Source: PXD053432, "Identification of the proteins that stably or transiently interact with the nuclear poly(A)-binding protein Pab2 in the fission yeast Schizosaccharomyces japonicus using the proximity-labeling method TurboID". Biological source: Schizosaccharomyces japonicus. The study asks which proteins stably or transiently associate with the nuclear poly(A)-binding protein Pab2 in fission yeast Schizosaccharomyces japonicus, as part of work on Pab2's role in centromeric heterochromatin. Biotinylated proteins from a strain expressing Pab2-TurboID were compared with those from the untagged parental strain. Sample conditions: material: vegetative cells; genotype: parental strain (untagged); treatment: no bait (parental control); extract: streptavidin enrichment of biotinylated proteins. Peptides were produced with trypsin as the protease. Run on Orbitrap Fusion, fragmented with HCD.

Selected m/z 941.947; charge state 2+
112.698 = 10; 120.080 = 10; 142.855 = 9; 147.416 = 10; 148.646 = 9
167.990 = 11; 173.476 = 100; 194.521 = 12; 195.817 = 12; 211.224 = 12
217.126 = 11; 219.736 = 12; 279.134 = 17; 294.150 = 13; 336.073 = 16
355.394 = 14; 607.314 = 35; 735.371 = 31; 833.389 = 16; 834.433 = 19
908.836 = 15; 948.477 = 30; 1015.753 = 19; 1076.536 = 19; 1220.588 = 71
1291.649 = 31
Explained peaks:
120.080 → imm F
607.314 → y5
735.371 → y6
834.433 → y7
948.477 → y8
1076.536 → y9
1220.588 → y11
Putative IDs:
1) SLFDEAGSQNVQSMIEK, 90%
Modified residues: none | Molecular formula: C79H127N21O30S | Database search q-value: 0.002 | Protein: Phosphoglycerate kinase (pgk1, B6K4U7) | Protein's organism: Schizosaccharomyces japonicus | Precursor neutral mass: 1881.879 Da | Termini: one end was not made by the enzyme